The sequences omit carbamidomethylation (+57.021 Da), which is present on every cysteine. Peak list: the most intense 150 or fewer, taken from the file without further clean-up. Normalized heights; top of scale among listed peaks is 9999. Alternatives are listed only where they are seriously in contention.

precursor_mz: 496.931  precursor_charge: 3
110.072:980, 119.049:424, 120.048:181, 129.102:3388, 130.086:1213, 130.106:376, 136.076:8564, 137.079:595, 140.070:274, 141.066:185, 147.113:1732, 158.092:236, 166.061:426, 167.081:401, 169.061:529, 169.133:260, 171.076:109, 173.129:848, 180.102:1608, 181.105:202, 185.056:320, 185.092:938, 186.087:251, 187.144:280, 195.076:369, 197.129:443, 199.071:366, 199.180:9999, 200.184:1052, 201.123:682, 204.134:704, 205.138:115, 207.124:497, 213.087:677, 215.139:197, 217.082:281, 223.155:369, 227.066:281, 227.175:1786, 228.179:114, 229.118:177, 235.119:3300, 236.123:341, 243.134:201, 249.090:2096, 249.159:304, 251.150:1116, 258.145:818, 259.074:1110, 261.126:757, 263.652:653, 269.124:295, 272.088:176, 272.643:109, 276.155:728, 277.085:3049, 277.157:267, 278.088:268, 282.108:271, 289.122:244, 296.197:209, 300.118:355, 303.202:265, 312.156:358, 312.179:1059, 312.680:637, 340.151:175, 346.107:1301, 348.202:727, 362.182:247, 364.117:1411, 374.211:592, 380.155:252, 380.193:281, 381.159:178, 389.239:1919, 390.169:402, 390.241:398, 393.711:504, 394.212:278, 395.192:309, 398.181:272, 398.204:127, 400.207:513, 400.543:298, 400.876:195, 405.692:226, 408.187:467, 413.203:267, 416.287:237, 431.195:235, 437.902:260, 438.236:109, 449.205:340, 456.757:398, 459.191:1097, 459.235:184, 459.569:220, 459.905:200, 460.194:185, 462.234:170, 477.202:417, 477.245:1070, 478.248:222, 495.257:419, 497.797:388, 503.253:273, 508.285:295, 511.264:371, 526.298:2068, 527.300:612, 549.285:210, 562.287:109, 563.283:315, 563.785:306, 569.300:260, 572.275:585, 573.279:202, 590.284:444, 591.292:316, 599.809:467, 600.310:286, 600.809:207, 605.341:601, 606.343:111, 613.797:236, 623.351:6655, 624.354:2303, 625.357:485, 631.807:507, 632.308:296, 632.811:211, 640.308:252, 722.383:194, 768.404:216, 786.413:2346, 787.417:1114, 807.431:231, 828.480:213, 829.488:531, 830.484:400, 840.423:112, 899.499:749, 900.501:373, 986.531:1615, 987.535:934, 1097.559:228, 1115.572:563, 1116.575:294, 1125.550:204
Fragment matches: y1 +K = 147.11 | y2 +E = 276.16 | y3 +L = 389.24 | y4 +H = 526.30 | y4^2 = 263.65 | y5 +P = 623.35 | y5^2 = 312.18 | y6 +Y = 786.41 | y6^2 = 393.71 | y7 +I = 899.50 | y8 +S = 986.53 | y9 +E = 1115.57 | y10^2 +M(ox) = 631.81 | y11^3 +I = 459.24 | b2 +LI = 227.18 | b3 +M(ox) = 374.21 | b4 +E = 503.25 | b5 +S = 590.28 | y1-18 = 129.10 | y1-17 = 130.09 | y2-18 = 258.15 | y4-18 = 508.29 | y5-18 = 605.34 | y6-18 = 768.40 | y9-18 = 1097.56 | y9-18^2 = 549.29 | y10-64^2 = 599.81 | b5-18 = 572.28 | a2 = 199.18 | a5 = 562.29 | internal-SI-28 = 173.13 | internal-ES-18 = 199.07 | internal-SI = 201.12 | internal-PH-28 = 207.12 | internal-LE-28 = 215.14 | internal-ES = 217.08 | internal-HL-28 = 223.16 | internal-PH = 235.12 | internal-LE = 243.13 | internal-M(ox)E-28 = 249.09 | internal-IY-28 = 249.16 | internal-HL = 251.15 | internal-M(ox)E-18 = 259.07 | internal-IM(ox) = 261.13 | internal-M(ox)E = 277.09 | internal-IY = 277.16 | internal-M(ox)ES-18 = 346.11 | internal-PHL = 348.20 | internal-HLE-18 = 362.18 | internal-M(ox)ES = 364.12 | internal-HLE = 380.19 | internal-IM(ox)E = 390.17 | internal-YPH = 398.18 | internal-IM(ox)ES = 477.20 | internal-PHLE = 477.25 | internal-IYPH = 511.26 | H immonium = 110.07 | Y immonium = 136.08 | y1-18 13C = 130.11 | Y immonium 13C = 137.08 | a2 13C = 200.18 | b2 13C = 228.18 | internal-PH 13C = 236.12 | internal-M(ox)E 13C = 278.09 | y5^2 13C = 312.68 | y3 13C = 390.24 | y6^2 13C = 394.21 | y11^3 13C = 459.57 | y11^3 13C2 = 459.91 | internal-PHLE 13C = 478.25 | y4 13C = 527.30 | b5-18 13C = 573.28 | b5 13C = 591.29 | y10-64^2 13C = 600.31 | y10-64^2 13C2 = 600.81 | y5-18 13C = 606.34 | y5 13C = 624.35 | y5 13C2 = 625.36 | y10^2 13C = 632.31 | y10^2 13C2 = 632.81 | y6 13C = 787.42 | y7 13C = 900.50 | y8 13C = 987.54 | y9 13C = 1116.58
Proposed peptide: LIM(ox)ESIYPHLEK
Certainty: secure, 99%
Other candidates: none close
Modified residues: oxidation on M3
Chemical formula: C68H109N15O20S
Calculated monoisotopic mass: 1487.7694 Da
Backbone bonds with an ion: 11 of 11
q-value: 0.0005
Protein match: NADPH-dependent FMN reductase (Cthe_1473, A3DFH3)
Residues: 162-173
Species: Acetivibrio thermocellus
Observed mass: 1487.771 Da

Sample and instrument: Peptides were generated by digestion with trypsin. Spectra from Q Exactive, fragmentation method HCD.